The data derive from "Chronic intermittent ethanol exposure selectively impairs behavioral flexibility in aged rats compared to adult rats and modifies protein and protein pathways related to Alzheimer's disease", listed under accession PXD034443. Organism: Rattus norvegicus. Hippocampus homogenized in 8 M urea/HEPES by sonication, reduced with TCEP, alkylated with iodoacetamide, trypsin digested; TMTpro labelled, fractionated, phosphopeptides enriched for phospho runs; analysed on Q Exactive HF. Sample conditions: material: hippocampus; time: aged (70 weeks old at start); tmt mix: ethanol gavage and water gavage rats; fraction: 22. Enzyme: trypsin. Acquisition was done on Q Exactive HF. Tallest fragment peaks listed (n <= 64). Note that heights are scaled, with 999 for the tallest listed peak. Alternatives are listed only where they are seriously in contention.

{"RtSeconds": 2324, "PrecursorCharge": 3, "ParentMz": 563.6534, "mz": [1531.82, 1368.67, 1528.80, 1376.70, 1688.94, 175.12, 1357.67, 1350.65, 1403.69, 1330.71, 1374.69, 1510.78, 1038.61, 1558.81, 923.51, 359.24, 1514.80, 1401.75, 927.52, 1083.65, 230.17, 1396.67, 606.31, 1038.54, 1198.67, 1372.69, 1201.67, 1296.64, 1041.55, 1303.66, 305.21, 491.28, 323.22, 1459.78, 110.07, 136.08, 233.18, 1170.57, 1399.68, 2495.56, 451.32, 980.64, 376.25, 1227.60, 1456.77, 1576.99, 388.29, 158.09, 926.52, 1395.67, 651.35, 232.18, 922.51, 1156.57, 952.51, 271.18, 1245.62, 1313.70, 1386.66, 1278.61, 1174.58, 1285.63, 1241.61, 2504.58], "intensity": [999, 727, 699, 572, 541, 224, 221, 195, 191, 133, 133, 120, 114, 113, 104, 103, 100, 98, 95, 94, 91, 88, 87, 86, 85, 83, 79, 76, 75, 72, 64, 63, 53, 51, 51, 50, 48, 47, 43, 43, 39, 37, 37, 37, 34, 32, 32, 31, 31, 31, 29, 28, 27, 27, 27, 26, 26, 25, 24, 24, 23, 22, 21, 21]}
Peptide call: [+304.2071]-ADDK[+304.2071]YEALR
Confidence: 0.99
Formula: C62[13C]14H123N15[15N]4O23 | Calculated monoisotopic mass: 1687.9390 Da | Precursor error: -0.4 ppm | Intensity explained: 25% | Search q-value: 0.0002 | Source protein: Synergin gamma (Synrg, Q9JKC9) | Location: 803-811 | Organism: Rattus norvegicus | Observed mass: 1687.938 Da | Order not fixed by the main ion series: none
Fragment ions: Y immonium 136.08, y1-17 158.09, y1 175.12, y2-17 271.18, intact tag 305.21, y3 359.24, b1 376.25, b2 491.28, b3 606.31, y5 651.35, b4 1038.61, y6 1083.65, y7 1198.67, b5 1201.67, y8 1313.70, b6 1330.71, b7 1401.75, prec 1688.94